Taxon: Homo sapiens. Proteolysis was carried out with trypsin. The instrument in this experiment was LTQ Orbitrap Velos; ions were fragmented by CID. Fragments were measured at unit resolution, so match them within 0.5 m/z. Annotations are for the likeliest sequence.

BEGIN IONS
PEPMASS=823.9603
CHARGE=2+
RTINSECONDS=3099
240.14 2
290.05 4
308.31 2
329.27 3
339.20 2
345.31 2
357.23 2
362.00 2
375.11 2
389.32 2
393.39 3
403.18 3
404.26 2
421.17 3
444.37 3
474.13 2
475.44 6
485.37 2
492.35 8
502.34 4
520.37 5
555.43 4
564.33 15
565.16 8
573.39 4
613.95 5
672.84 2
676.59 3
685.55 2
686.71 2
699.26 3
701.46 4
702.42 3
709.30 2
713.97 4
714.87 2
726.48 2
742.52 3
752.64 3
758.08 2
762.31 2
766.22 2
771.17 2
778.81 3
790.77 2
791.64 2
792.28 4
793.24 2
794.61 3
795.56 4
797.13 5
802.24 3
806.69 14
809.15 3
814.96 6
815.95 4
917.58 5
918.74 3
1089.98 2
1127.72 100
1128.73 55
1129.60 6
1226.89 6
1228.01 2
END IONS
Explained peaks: 1127.72: y10 | 1128.73: y10 13C | 564.33: y10++ | 492.35: a5 | 1226.89: y11 | 613.95: y11++ | 520.37: b5 | 917.58: y8 | 502.34: b5-H2O | 701.46: y6 | 713.97: y13++ | 573.39: y5 | 444.37: y4 | 742.52: y14++ | 403.18: b4-H2O | 918.74: y8 13C | 421.17: b4 | 308.31: b3 | 345.31: y3 | 1228.01: y11 13C
Putative IDs:
1) YGSLVPLSEKEVLGR, 99%
Precursor mass error: +1.3 ppm
Share of listed intensity explained: 62%
Bond coverage: 10 of 14
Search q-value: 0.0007
From protein: Sentrin-specific protease 5 (SENP5, Q96HI0)
Protein positions: 514-528
Taxon: Homo sapiens
Neutral mass: 1645.906 Da
Order taken from the database: P6-L7, S8-E9, L13-R15